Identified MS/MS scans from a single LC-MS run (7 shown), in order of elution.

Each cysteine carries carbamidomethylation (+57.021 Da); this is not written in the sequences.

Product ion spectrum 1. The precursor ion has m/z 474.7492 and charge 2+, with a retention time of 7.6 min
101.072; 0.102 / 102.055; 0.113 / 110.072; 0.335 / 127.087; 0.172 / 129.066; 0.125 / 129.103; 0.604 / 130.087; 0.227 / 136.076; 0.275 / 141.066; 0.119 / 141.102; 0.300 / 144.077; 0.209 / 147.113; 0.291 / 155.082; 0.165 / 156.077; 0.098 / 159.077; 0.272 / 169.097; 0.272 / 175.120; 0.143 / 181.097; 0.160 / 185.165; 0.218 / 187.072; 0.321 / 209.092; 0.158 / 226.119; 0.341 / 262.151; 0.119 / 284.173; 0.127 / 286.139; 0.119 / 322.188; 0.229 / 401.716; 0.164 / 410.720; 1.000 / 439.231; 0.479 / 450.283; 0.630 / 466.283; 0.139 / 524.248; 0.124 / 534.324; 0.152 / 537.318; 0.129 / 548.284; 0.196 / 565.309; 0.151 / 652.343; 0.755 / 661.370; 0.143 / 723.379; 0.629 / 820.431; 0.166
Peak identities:
147.113 → y1 +K
450.283 → y3 +FR
565.309 → y4 +D
652.343 → y5 +S
723.379 → y6 +A
820.431 → y7 +P
410.720 → y7++
439.231 → y8++ +G
129.066 → b2 +AG
226.119 → b3 +P
129.103 → y1-H2O
130.087 → y1-NH3
548.284 → y4-NH3
401.716 → y7-H2O++
101.072 → a2
127.087 → internal GP-CO
141.066 → internal AS-H2O
141.102 → internal PA-CO
155.082 → internal GP
159.077 → internal AS
169.097 → internal PA
Peptide: AGPASDFRK, probability 99%
PTMs: none
Elemental formula: C41H65N13O13
Monoisotopic mass: 947.4825 Da
Share of listed intensity explained: 68%
Protein match: Small nuclear ribonucleoprotein G (PF3D7_0822300, Q8IB57)
Protein positions: 8-16

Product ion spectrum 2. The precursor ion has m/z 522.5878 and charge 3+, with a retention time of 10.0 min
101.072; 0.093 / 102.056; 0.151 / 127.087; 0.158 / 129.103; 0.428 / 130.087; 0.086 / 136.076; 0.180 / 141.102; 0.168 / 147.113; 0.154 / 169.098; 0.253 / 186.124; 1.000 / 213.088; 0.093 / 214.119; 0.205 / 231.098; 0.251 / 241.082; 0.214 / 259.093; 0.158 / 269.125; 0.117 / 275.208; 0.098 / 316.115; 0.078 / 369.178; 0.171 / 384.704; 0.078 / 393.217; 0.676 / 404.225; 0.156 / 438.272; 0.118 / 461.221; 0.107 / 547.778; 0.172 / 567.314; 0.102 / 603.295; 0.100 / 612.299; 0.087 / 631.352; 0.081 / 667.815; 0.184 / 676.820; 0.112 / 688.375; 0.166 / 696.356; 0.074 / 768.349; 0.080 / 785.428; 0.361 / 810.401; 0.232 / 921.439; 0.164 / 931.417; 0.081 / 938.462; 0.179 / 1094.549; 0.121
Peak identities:
147.113 → y1 +K
275.208 → y2 +K
438.272 → y3 +Y
567.314 → y4 +E
696.356 → y5 +E
810.401 → y6 +N
938.462 → y7 +Q
1094.549 → y9 +GV
547.778 → y9++
612.299 → y10++ +E
676.820 → y11++ +E
214.119 → b2 +NV
129.103 → y1-H2O
130.087 → y1-NH3
921.439 → y7-NH3
461.221 → y7-NH3++
603.295 → y10-H2O++
667.815 → y11-H2O++
186.124 → a2
231.098 → internal EE-CO
241.082 → internal EE-H2O
259.093 → internal EE
316.115 → internal EEG
101.072 → imm(Q)
102.056 → imm(E)
136.076 → imm(Y)
Peptide: NVEEGVQNEEYKK, probability 99%
PTMs: none
Elemental formula: C66H104N18O26
Monoisotopic mass: 1564.7369 Da
Share of listed intensity explained: 65%
Protein match: Gametocyte surface protein P230 (PFS230, P68874)
Protein positions: 2095-2107

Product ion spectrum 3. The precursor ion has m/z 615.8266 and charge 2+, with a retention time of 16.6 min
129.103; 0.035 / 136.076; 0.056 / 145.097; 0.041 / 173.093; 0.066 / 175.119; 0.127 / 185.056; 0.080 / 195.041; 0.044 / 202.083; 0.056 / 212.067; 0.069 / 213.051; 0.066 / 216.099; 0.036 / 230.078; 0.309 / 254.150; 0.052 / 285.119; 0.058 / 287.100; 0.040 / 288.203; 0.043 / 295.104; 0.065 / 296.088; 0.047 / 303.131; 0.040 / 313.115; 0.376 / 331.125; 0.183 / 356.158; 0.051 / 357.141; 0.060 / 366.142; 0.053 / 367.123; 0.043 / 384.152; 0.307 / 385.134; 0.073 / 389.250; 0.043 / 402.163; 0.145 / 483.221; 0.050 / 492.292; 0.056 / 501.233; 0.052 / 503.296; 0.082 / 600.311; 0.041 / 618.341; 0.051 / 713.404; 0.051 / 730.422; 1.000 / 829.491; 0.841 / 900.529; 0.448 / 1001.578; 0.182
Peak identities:
175.119 → y1 +R
288.203 → y2 +L
389.250 → y3 +T
503.296 → y4 +N
730.422 → y6 +IN
829.491 → y7 +V
900.529 → y8 +A
1001.578 → y9 +T
230.078 → b2 +DN
331.125 → b3 +T
402.163 → b4 +A
501.233 → b5 +V
600.311 → y5-NH3
212.067 → b2-H2O
213.051 → b2-NH3
313.115 → b3-H2O
384.152 → b4-H2O
385.134 → b4-NH3
483.221 → b5-H2O
202.083 → a2
303.131 → a3
145.097 → internal TA-CO
173.093 → internal TA
216.099 → internal NT
Peptide: DNTAVINNTLR, probability 99%
PTMs: none
Elemental formula: C50H87N17O19
Monoisotopic mass: 1229.6364 Da
Share of listed intensity explained: 85%
Protein match: Osmiophilic body protein G377 (PF3D7_1250100, Q8I4T3)
Protein positions: 1652-1662

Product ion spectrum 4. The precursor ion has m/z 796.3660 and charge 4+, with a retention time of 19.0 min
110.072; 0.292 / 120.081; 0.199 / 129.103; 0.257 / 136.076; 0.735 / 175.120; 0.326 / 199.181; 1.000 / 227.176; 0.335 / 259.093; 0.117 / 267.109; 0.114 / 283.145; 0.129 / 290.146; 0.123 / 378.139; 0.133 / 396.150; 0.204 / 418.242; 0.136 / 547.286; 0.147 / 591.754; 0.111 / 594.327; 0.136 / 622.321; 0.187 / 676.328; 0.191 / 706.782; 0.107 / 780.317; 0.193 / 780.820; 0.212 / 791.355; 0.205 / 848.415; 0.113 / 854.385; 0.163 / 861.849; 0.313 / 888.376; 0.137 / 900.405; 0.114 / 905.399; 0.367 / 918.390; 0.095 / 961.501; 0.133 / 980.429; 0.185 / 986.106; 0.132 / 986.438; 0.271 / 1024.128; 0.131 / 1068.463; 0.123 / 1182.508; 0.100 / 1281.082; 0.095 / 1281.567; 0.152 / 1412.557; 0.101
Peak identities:
175.120 → y1 +R
290.146 → y2 +D
418.242 → y3 +K
547.286 → y4 +E
676.328 → y5 +E
791.355 → y6 +D
905.399 → y7 +N
1068.463 → y8 +Y
1182.508 → y9 +N
591.754 → y9++
1412.557 → y11 +DD
706.782 → y11++
780.317 → y12++ +F
861.849 → y13++ +Y
918.390 → y14++ +I
1281.082 → y20++
854.385 → y20+++
986.106 → y23+++ +EEH
227.176 → b2 +II
622.321 → b5 +EEH
848.415 → b7 +PE
961.501 → b8 +L
888.376 → y7-NH3
199.181 → a2
594.327 → a5
259.093 → internal EE
267.109 → internal EH
378.139 → internal EEH-H2O
396.150 → internal EEH
110.072 → imm(H)
120.081 → imm(F)
136.076 → imm(Y)
780.820 → y12++ M+1
986.438 → y23+++ M+1
Peptide: IIEEHPELKEEIYFDDNYNDEEKDR, probability 99%
PTMs: none
Elemental formula: C139H204N34O52
Monoisotopic mass: 3181.4364 Da
Share of listed intensity explained: 88%
Protein match: Osmiophilic body protein G377 (PF3D7_1250100, Q8I4T3)
Protein positions: 2289-2313

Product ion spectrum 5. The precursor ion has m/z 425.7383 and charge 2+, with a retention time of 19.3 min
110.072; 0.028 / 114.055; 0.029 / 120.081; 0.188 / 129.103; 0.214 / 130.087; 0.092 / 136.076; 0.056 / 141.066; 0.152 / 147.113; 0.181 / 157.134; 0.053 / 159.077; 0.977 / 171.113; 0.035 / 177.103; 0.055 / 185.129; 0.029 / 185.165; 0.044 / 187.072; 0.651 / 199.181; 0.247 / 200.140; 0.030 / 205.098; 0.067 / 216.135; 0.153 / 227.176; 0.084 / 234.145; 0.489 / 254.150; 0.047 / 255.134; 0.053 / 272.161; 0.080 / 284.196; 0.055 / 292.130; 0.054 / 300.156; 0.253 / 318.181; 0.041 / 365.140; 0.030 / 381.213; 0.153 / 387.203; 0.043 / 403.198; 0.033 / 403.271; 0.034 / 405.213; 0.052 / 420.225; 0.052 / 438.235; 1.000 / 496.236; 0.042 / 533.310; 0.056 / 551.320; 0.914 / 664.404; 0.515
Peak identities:
147.113 → y1 +K
234.145 → y2 +S
381.213 → y3 +F
438.235 → y4 +G
551.320 → y5 +I
664.404 → y6 +L
187.072 → b2 +DA
300.156 → b3 +L
129.103 → y1-H2O
130.087 → y1-NH3
216.135 → y2-H2O
420.225 → y4-H2O
533.310 → y5-H2O
159.077 → a2
272.161 → a3
157.134 → internal AL-CO
171.113 → internal IG
177.103 → internal GF-CO
185.129 → internal AL
199.181 → internal LI-CO
205.098 → internal GF
227.176 → internal LI
284.196 → internal LIG
292.130 → internal GFS
318.181 → internal IGF
405.213 → internal IGFS
120.081 → imm(F)
Peptide: DALIGFSK, probability 99%
PTMs: none
Elemental formula: C39H63N9O12
Monoisotopic mass: 849.4596 Da
Share of listed intensity explained: 92%
Protein match: DnaJ protein, putative (PF3D7_0629200, C6KTC7)
Protein positions: 307-314

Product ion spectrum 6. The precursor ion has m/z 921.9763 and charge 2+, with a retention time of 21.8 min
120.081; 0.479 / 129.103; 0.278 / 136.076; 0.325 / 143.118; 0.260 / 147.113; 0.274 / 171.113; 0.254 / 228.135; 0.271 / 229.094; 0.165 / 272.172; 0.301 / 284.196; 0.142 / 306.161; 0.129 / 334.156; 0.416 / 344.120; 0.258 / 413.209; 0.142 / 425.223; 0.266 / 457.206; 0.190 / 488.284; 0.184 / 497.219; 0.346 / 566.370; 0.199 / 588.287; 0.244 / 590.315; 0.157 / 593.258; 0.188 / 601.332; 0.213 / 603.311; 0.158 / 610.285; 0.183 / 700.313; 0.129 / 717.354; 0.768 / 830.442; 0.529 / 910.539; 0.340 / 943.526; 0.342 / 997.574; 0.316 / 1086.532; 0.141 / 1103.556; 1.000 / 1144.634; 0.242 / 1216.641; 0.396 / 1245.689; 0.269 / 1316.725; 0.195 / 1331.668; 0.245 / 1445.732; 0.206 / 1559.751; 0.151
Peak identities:
147.113 → y1 +K
488.284 → y4 +NNL
603.311 → y5 +D
717.354 → y6 +N
830.442 → y7 +I
943.526 → y8 +L
1103.556 → y9 +C
1216.641 → y10 +I
1331.668 → y11 +D
1559.751 → y13 +NN
171.113 → b2 +GL
284.196 → b3 +L
129.103 → y1-H2O
1086.532 → y9-NH3
610.285 → b6-NH3
143.118 → a2
228.135 → internal LN
229.094 → internal NN
344.120 → internal NND
457.206 → internal LNND
Peptide: GLLNNDICLINDNNLK, probability 99%
PTMs: only the fixed ones
Elemental formula: C77H131N23O27S
Monoisotopic mass: 1841.9305 Da
Share of listed intensity explained: 55%
Protein match: ATP-dependent 6-phosphofructokinase (PF3D7_1128300, Q8II80)
Protein positions: 1095-1110
Further peaks fit a co-eluting peptide: LLGNQATFSPIVTVEPR (2+, m/z 921.51): y2 272.172, y5 601.332, y8 910.539, y9 997.574, y10 1144.634, y11 1245.689, y12 1316.725

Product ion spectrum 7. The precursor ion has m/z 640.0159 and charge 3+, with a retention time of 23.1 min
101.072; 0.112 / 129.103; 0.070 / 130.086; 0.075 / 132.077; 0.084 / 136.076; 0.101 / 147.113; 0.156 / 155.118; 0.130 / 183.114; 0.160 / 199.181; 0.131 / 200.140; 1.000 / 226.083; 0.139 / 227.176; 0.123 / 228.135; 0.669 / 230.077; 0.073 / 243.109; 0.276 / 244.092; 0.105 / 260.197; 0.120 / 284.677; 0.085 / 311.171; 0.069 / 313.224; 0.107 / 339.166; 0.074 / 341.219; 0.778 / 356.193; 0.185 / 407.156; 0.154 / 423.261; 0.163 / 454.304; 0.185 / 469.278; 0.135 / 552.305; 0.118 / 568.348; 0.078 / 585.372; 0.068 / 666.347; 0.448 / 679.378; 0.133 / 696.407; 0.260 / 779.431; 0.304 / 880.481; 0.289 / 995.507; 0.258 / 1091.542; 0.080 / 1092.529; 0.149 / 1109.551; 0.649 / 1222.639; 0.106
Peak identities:
147.113 → y1 +K
260.197 → y2 +L
423.261 → y3 +Y
552.305 → y4 +E
666.347 → y5 +N
779.431 → y6 +I
880.481 → y7 +T
995.507 → y8 +D
1109.551 → y9 +N
1222.639 → y10 +I
228.135 → b2 +NL
341.219 → b3 +L
454.304 → b4 +I
568.348 → b5 +N
696.407 → b6 +Q
129.103 → y1-H2O
130.086 → y1-NH3
1091.542 → y9-H2O
1092.529 → y9-NH3
679.378 → b6-NH3
200.140 → a2
313.224 → a3
199.181 → internal LL-CO
226.083 → internal NE-H2O
227.176 → internal LL
230.077 → internal ND
243.109 → internal NQ
244.092 → internal NE
356.193 → internal INQ
407.156 → internal NEY
469.278 → internal LINQ
101.072 → imm(Q)
136.076 → imm(Y)
Peptide: NLLINQINDTINEYLK, probability 99%
PTMs: none
Elemental formula: C85H140N22O28
Monoisotopic mass: 1917.0207 Da
Share of listed intensity explained: 92%
Protein match: Osmiophilic body protein G377 (PF3D7_1250100, Q8I4T3)
Protein positions: 2089-2104

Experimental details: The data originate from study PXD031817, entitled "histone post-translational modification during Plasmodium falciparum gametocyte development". Sampled organism(s): Plasmodium falciparum 3D7. The sample: strain: 3D7; material: gametocytes; extract: acid-extracted histones, in-gel digest. Enzyme: trypsin. Measured on Q Exactive Plus.